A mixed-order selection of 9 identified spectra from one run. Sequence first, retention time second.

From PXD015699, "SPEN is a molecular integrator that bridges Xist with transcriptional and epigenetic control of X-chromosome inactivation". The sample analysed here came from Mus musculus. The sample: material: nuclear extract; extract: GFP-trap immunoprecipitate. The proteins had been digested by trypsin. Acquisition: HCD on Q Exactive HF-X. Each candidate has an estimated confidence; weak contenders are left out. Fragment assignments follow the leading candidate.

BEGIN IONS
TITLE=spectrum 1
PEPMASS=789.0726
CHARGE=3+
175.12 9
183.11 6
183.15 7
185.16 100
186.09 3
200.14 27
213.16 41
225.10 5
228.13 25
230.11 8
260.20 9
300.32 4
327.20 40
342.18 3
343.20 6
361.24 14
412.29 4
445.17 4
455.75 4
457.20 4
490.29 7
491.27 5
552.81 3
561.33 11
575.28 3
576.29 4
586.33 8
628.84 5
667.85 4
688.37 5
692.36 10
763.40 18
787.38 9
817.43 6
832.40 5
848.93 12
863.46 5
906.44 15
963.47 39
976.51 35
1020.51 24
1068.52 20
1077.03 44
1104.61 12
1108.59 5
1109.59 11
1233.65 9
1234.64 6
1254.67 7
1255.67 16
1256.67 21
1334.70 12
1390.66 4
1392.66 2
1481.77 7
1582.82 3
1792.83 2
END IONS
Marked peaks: 260.20 [y2], 361.24 [y3], 490.29 [y4], 561.33 [y5], 692.36 [y6], 763.40 [y7], 976.51 [y10], 1104.61 [y11], 552.81 [y11^2+], 1233.65 [y12], 1334.70 [y13], 667.85 [y13^2+], 1481.77 [y14], 1582.82 [y15], 848.93 [y16^2+], 906.44 [y17^2+], 963.47 [y18^2+], 1077.03 [y20^2+], 213.16 [b2], 327.20 [b3], 1068.52 [y20-NH3^2+], 185.16 [a2], 200.14 [int IN-CO], 228.13 [int IN], 342.18 [int NLN], 445.17 [int NDNT], 457.20 [int NLND]
First choice: VINLNDNTFTEKGGVAMAETLK
Certainty: near certain
Retention time: 65.0 min

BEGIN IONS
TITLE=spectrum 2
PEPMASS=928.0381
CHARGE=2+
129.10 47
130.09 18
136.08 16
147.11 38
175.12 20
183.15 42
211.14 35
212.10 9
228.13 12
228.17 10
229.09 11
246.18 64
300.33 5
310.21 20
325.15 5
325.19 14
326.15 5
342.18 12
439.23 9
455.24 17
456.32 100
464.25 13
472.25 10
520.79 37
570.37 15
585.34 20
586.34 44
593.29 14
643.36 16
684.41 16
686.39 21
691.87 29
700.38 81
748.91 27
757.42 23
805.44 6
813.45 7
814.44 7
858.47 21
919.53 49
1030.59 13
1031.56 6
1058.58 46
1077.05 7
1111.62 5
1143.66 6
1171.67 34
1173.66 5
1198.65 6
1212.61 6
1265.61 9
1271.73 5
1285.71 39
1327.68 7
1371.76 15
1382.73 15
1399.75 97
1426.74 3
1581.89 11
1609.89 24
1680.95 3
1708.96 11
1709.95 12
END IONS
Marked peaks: 147.11 [y1], 246.18 [y2], 456.32 [y4], 570.37 [y5], 684.41 [y6], 472.25 [b4], 585.34 [b5], 686.39 [b6], 757.42 [b7], 858.47 [b8], 1058.58 [b10], 1171.67 [b11], 586.34 [b11^2+], 1285.71 [b12], 643.36 [b12^2+], 1399.75 [b13], 700.38 [b13^2+], 748.91 [b14^2+], 1609.89 [b15], 805.44 [b15^2+], 1708.96 [b16], 129.10 [y1-H2O], 130.09 [y1-NH3], 228.17 [y2-H2O], 1680.95 [y16-H2O], 464.25 [b9-H2O^2+], 520.79 [b10-H2O^2+], 1382.73 [b13-NH3], 691.87 [b13-NH3^2+], 1030.59 [a10], 1371.76 [a13], 1581.89 [a15], 919.53 [prec-NH3^2+], 183.15 [int PI-CO], 211.14 [int PI], 212.10 [int NP], 228.13 [int LN], 229.09 [int NN], 310.21 [int PIV], 325.19 [int NPI], 326.15 [int NNP], 342.18 [int LNN], 439.23 [int LNNP], 1709.95 [b16 13C]
First choice: RESVLTATSILNNPIVK
Certainty: near certain
Retention time: 64.9 min

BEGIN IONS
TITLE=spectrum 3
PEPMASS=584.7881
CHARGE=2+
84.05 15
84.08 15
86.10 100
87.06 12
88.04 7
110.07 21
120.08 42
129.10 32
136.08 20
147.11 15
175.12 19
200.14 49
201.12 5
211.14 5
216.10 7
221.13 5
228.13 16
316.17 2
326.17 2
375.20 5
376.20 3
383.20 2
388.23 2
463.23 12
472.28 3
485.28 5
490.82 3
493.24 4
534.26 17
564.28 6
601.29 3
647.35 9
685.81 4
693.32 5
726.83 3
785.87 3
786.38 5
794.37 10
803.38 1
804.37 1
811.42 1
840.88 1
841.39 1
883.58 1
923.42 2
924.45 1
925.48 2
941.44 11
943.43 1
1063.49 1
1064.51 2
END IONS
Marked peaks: 147.11 [y1], 493.24 [y5], 564.28 [y6], 693.32 [y7], 794.37 [y8], 941.44 [y9], 228.13 [b2], 375.20 [b3], 129.10 [y1-H2O], 923.42 [y9-H2O], 87.06 [a1], 200.14 [a2], 84.05 [immonium E-H2O], 84.08 [immonium K-NH3], 86.10 [immonium L/I], 120.08 [immonium F]
First choice: NLFTEAGCSVK
Certainty: near certain
Retention time: 52.2 min

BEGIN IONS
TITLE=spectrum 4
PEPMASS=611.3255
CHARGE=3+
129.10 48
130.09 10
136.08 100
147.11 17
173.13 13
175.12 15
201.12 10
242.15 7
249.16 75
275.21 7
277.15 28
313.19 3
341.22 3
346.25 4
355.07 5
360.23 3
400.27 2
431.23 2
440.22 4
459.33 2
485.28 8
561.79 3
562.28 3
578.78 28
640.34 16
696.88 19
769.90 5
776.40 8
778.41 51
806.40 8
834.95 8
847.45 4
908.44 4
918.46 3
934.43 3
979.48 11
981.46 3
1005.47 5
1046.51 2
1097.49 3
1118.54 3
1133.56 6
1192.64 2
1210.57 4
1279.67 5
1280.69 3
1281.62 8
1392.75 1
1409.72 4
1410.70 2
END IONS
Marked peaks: 147.11 [y1], 275.21 [y2], 346.25 [y3], 459.33 [y4], 1192.64 [y10], 1279.67 [y11], 1392.75 [y12], 696.88 [y12^2+], 778.41 [y13^2+], 834.95 [y14^2+], 277.15 [b2], 440.22 [b3], 640.34 [b5], 129.10 [y1-H2O], 130.09 [y1-NH3], 769.90 [y13-NH3^2+], 249.16 [a2], 173.13 [int LS-CO], 201.12 [int LS], 136.08 [immonium Y]
First choice: YLYLSTMERSELAKK
Certainty: near certain
Retention time: 44.9 min

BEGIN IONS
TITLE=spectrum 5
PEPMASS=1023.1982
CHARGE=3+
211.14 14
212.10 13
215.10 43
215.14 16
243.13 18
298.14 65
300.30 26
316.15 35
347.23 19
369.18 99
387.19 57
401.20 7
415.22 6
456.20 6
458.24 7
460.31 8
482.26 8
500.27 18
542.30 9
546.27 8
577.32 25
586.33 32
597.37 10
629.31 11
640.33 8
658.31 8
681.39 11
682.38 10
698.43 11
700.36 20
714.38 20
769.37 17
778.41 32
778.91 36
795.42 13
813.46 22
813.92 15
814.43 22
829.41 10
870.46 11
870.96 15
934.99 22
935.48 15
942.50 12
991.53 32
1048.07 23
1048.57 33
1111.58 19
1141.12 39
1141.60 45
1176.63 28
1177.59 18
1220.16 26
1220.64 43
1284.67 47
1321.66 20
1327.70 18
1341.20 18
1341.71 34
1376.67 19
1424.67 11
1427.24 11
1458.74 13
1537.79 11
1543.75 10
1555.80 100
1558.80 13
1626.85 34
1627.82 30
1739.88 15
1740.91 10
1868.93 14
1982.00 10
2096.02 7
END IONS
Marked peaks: 347.23 [y3], 460.31 [y4], 597.37 [y5], 1458.74 [y12], 1555.80 [y13], 778.41 [y13^2+], 1626.85 [y14], 813.92 [y14^2+], 870.46 [y15^2+], 1868.93 [y16], 934.99 [y16^2+], 991.53 [y17^2+], 1048.07 [y18^2+], 1141.12 [y19^2+], 1176.63 [y20^2+], 1220.16 [y21^2+], 1284.67 [y22^2+], 1341.20 [y23^2+], 1427.24 [y25^2+], 215.10 [b2], 316.15 [b3], 387.19 [b4], 500.27 [b5], 629.31 [b6], 681.39 [y6-NH3], 1537.79 [y13-H2O], 298.14 [b3-H2O], 369.18 [b4-H2O], 482.26 [b5-H2O], 769.37 [b8-H2O], 215.14 [int IE-CO], 243.13 [int IE], 401.20 [int AIES], 415.22 [int TAIE], 542.30 [int WLLE], 778.91 [y13^2+ 13C], 870.96 [y15^2+ 13C], 1048.57 [y18^2+ 13C], 1341.71 [y23^2+ 13C]
First choice: DVTAIESAWLLELAPHFYQQGTHLSLK
Certainty: near certain
Retention time: 98.7 min

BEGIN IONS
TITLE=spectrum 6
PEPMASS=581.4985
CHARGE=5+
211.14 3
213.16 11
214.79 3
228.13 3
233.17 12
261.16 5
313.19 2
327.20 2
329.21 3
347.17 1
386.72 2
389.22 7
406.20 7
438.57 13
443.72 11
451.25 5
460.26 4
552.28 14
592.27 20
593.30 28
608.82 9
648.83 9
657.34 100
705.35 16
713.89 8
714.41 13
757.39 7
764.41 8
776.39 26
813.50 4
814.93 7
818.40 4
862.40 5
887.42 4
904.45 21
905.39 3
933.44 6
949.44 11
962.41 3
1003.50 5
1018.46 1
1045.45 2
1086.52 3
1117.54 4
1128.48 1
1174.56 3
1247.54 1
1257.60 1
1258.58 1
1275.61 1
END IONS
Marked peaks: 329.21 [y5^2+], 386.72 [y6^2+], 451.25 [y7^2+], 552.28 [y9^2+], 608.82 [y10^2+], 657.34 [y11^2+], 438.57 [y11^3+], 713.89 [y12^2+], 764.41 [y13^2+], 814.93 [y14^2+], 213.16 [b2], 327.20 [b3], 1003.50 [b9], 1117.54 [b10], 1174.56 [b11], 1275.61 [b12], 1086.52 [y9-NH3], 648.83 [y11-NH3^2+], 1257.60 [b12-H2O], 1258.58 [b12-NH3], 211.14 [int LP], 228.13 [int IN]
First choice: VINAAHSFYNGTTTLPISDEDRTPRK
Certainty: near certain
Retention time: 47.2 min

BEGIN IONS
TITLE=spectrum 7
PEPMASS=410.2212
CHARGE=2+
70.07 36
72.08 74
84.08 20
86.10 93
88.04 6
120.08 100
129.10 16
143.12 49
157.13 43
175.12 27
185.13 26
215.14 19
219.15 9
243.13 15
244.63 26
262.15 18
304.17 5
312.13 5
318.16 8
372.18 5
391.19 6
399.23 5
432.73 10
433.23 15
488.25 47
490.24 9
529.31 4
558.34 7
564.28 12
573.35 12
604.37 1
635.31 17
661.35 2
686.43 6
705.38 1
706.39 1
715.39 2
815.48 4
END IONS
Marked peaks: 175.12 [y1], 262.15 [y2], 391.19 [y3], 488.25 [y4], 244.63 [y4^2+], 635.31 [y5], 318.16 [y5^2+], 185.13 [b2], 157.13 [a2], 70.07 [immonium P], 86.10 [immonium L/I], 120.08 [immonium F]
First choice: ALFPESR
Certainty: near certain
Retention time: 39.6 min

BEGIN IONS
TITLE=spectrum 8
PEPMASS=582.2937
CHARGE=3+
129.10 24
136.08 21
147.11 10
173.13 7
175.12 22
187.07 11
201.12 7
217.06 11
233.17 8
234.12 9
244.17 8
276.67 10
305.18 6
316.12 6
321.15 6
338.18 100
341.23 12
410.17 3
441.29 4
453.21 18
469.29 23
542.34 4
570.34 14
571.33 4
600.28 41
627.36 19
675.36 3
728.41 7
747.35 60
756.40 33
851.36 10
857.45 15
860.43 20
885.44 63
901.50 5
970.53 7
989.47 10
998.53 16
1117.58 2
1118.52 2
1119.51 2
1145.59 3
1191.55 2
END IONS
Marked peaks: 175.12 [y1], 338.18 [y2], 453.21 [y3], 600.28 [y4], 747.35 [y5], 860.43 [y6], 989.47 [y7], 1118.52 [y8], 341.23 [b3], 469.29 [b4], 570.34 [b5], 627.36 [b6], 756.40 [b7], 885.44 [b8], 998.53 [b9], 1145.59 [b10], 321.15 [y2-NH3], 276.67 [b5-H2O^2+], 305.18 [b6-H2O^2+], 441.29 [a4], 542.34 [a5], 728.41 [a7], 857.45 [a8], 970.53 [a9], 187.07 [int GE], 410.17 [int FFD], 136.08 [immonium Y]
First choice: RAIQTGEELFFDYR
Certainty: near certain
Retention time: 60.8 min

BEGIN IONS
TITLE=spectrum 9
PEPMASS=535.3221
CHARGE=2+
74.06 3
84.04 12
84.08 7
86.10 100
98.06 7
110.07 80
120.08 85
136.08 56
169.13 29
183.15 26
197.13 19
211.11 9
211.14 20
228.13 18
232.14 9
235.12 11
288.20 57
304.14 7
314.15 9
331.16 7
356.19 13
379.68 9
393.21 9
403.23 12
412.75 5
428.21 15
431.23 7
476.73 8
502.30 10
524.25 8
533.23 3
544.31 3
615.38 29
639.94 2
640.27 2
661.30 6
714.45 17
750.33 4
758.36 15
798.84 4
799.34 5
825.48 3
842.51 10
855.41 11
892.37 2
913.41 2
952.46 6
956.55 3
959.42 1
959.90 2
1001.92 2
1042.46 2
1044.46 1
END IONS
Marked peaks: 288.20 [y2], 403.23 [y3], 502.30 [y4], 615.38 [y5], 714.45 [y6], 842.51 [y7], 956.55 [y8], 228.13 [b2], 356.19 [b3], 825.48 [y7-NH3], 412.75 [y7-H2O^2+], 211.11 [b2-NH3], 84.04 [immonium Q-NH3], 86.10 [immonium L/I]
First choice: LNQVIVDIR
Certainty: near certain
Retention time: 52.5 min